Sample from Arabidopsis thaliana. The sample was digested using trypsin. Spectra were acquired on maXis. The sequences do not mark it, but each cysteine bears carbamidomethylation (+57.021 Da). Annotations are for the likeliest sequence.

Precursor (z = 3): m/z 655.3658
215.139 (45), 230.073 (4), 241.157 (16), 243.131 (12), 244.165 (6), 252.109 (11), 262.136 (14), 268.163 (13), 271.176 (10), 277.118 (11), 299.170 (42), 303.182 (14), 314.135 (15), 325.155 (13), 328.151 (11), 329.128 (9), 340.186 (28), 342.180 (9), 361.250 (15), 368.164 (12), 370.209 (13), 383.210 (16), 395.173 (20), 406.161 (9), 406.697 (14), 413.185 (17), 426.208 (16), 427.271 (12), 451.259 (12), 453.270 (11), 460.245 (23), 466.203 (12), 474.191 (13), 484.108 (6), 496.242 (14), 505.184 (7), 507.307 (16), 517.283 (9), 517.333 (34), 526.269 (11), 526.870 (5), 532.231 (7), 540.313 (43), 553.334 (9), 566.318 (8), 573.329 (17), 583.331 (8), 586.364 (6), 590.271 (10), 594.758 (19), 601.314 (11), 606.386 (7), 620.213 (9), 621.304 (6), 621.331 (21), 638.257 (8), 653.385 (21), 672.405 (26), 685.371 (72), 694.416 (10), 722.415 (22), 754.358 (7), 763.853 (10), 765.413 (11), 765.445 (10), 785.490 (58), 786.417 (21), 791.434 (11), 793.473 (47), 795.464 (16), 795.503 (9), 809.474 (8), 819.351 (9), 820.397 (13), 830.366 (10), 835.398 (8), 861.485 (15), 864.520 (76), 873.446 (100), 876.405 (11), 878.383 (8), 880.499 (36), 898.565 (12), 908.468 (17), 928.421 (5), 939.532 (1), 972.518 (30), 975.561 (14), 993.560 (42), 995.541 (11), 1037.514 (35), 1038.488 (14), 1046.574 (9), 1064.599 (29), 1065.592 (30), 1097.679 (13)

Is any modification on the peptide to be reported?
No, none.

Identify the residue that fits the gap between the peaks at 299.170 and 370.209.
Gap: 71.039 | Match: alanine (A) | Residue mass: 71.037

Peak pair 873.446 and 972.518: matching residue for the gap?
Spacing 99.072 -> valine (V), residue mass 99.068.

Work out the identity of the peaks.
244.17,y2 +PK
517.28,y4 +CI
685.37,y6 +PA
786.42,y7 +T
873.45,y8 +S
972.52,y9 +V
299.17,b3 +NAL
370.21,b4 +A
540.31,b6 +GL
861.49,b9-H2O
975.56,b10-NH3
271.18,a3
268.16,int. GLP
329.13,int. PAC
340.19,int. LPE
453.27,int. LPEI

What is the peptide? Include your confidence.
NALAGLPEILVSTPACIPK
Confidence in the match: confident
Likely interfering peptide: EIAEAYLGVTIK, 2+, precursor 653.87. Ions: y5 517.33, y8 864.52, y9 993.56, y10 1064.60